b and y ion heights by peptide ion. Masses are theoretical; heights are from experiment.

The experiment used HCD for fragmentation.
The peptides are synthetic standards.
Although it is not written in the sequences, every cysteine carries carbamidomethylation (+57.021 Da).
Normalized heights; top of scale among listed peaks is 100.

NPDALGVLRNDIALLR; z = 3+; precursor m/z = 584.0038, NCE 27
[
175.119 | 4 y1
212.103 | 10 b2
327.130 | 3 b3
398.167 | 9 b4
401.287 | 3 y3
472.324 | 13 y4
485.793 | 9 y8^2+
511.251 | 4 b5
542.335 | 32 y9^2+
585.408 | 5 y5
591.870 | 8 y10^2+
620.380 | 100 y11^2+
676.922 | 36 y12^2+
712.441 | 46 y13^2+
769.954 | 42 y14^2+
814.478 | 3 y7
818.481 | 9 y15^2+
]

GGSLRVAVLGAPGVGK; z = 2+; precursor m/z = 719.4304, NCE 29
[
147.113 | 10 y1
204.134 | 45 y2
303.203 | 9 y3
360.224 | 4 y4
455.777 | 4 b10^2+
457.277 | 99 y5
471.267 | 4 b5
491.296 | 5 b11^2+
528.314 | 7 y6
539.822 | 1 b12^2+
568.333 | 4 b13^2+
570.336 | 2 b6
585.336 | 13 y7
617.867 | 1 b14^2+
618.893 | 1 y13^2+
641.373 | 5 b7
698.420 | 10 y8
740.441 | 15 b8
797.488 | 3 y9
853.525 | 16 b9
868.525 | 4 y10
910.547 | 13 b10
967.594 | 2 y11
981.584 | 100 b11
1135.658 | 15 b13
1234.727 | 20 b14
1291.748 | 6 b15
]

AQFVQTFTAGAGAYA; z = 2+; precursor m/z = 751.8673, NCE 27
[
200.103 | 37 b2
253.118 | 100 y2
347.171 | 36 b3
381.177 | 5 y4
446.240 | 21 b4
509.235 | 11 y6
574.298 | 14 b5
580.273 | 8 y7
675.346 | 9 b6
681.320 | 15 y8
822.414 | 9 b7
923.462 | 8 b8
994.499 | 8 b9
1051.521 | 12 b10
1122.558 | 8 b11
1179.579 | 11 b12
1250.616 | 15 b13
]

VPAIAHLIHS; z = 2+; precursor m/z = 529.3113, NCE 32
[
106.050 | 2 y1
197.128 | 14 b2
243.109 | 23 y2
268.166 | 13 b3
303.672 | 1 y5^2+
339.190 | 2 y6^2+
351.719 | 1 b7^2+
356.193 | 6 y3
381.250 | 3 b4
395.732 | 6 y7^2+
431.251 | 8 y8^2+
452.287 | 2 b5
469.277 | 6 y4
476.790 | 4 b9^2+
479.777 | 100 y9^2+
589.346 | 4 b6
606.336 | 14 y5
677.373 | 23 y6
702.430 | 7 b7
790.457 | 14 y7
815.514 | 7 b8
861.494 | 23 y8
958.547 | 9 y9
]

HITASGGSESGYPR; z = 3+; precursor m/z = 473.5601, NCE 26
[
175.119 | 8 y1
218.121 | 2 y3^2+
251.150 | 11 b2
272.172 | 30 y2
290.148 | 8 y5^2+
312.659 | 6 b7^2+
352.198 | 3 b3
356.175 | 5 b8^2+
423.235 | 7 b4
435.235 | 12 y3
455.207 | 7 y9^2+
464.212 | 4 b10^2+
492.257 | 56 y4
510.267 | 8 b5
567.289 | 8 b6
579.289 | 100 y5
624.310 | 31 b7
708.331 | 17 y6
711.342 | 20 b8
840.385 | 11 b9
984.438 | 5 b11
]

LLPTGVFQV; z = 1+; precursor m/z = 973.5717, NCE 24
[
227.175 | 1 b2
246.145 | 1 y2
324.228 | 1 b3
393.213 | 5 y3
425.276 | 1 b4
482.297 | 2 b5
492.282 | 1 y4
549.303 | 3 y5
581.366 | 28 b6
650.351 | 1 y6
728.434 | 18 b7
747.404 | 100 y7
856.493 | 15 b8
860.488 | 1 y8
]

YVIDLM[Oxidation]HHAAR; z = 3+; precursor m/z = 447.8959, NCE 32
[
175.119 | 31 y1
227.630 | 6 y4^2+
246.156 | 19 y2
263.139 | 41 b2
296.159 | 40 y5^2+
317.193 | 45 y3
369.677 | 25 y6^2+
426.219 | 60 y7^2+
454.252 | 87 y4
483.732 | 77 y8^2+
491.250 | 2 b4
540.274 | 100 y9^2+
589.809 | 15 y10^2+
591.311 | 84 y5
738.346 | 14 y6
851.430 | 7 y7
966.457 | 13 y8
]

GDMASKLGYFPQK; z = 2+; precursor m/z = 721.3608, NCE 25
[
147.113 | 26 y1
275.171 | 4 y2
304.096 | 24 b3
372.224 | 100 y3
375.133 | 17 b4
462.165 | 59 b5
519.293 | 26 y4
534.298 | 12 y9^2+
569.816 | 14 y10^2+
590.260 | 5 b6
635.337 | 58 y11^2+
682.356 | 7 y5
703.344 | 44 b7
739.377 | 60 y6
760.366 | 5 b8
852.461 | 51 y7
923.429 | 17 b9
980.556 | 25 y8
1067.588 | 34 y9
1070.498 | 51 b10
1138.625 | 16 y10
1295.609 | 6 b12
]

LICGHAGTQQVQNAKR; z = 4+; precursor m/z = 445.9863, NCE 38
[
175.119 | 50 y1
227.175 | 12 b2
303.214 | 8 y2
374.251 | 17 y3
488.294 | 49 y4
616.353 | 100 y5
715.421 | 45 y6
843.480 | 19 y7
]

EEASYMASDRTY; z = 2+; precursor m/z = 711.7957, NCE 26
[
182.081 | 4 y1
259.092 | 26 b2
283.129 | 5 y2
330.130 | 13 b3
417.162 | 7 b4
439.230 | 9 y3
503.719 | 3 y8^2+
547.235 | 1 y9^2+
554.257 | 11 y4
570.735 | 1 b10^2+
580.225 | 4 b5
582.753 | 1 y10^2+
641.289 | 48 y5
647.274 | 1 y11^2+
712.326 | 100 y6
782.303 | 1 b7
843.367 | 74 y7
869.335 | 1 b8
1006.430 | 32 y8
1093.462 | 27 y9
1140.463 | 2 b10
1164.499 | 25 y10
1241.510 | 1 b11
1293.542 | 1 y11
]